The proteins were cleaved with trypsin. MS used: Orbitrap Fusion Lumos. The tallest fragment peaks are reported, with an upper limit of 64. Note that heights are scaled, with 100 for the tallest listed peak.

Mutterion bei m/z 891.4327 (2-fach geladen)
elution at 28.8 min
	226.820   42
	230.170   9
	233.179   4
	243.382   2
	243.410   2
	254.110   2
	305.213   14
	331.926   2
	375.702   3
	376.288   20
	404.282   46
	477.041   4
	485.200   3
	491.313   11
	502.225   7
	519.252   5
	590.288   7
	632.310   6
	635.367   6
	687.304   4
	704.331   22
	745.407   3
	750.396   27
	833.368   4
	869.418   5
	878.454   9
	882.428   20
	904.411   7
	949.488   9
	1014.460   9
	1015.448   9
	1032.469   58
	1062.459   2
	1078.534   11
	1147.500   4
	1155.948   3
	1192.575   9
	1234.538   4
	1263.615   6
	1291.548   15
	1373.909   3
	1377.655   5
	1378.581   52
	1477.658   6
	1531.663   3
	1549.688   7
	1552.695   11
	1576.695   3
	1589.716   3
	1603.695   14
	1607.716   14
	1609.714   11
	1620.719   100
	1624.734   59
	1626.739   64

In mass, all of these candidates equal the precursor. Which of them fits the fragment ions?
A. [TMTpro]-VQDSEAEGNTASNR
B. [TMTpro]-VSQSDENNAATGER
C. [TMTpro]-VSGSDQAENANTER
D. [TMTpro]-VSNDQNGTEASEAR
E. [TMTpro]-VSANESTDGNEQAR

The answer is C. b and y ions matched: 3 for A, 5 for B, 20 for C, 5 for D and 5 for E.

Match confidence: 0.99
Ions assigned:
y9	1032.47
y13	1378.58
b1	404.28
b5	750.40
y6	704.33
p-H2O^2+	882.43
a1	376.29
y12	1291.55
cleaved tag	305.21
b2	491.31
b8	1078.53
b9	1192.58
b6	878.45
y9-NH3	1015.45
y9-H2O	1014.46
b7	949.49
y8	904.41
y4-NH3	502.23
y5	590.29
b10	1263.62
b4	635.37
b11	1377.66
y4	519.25
y11	1234.54
y10	1147.50
y7	833.37
y6-NH3	687.30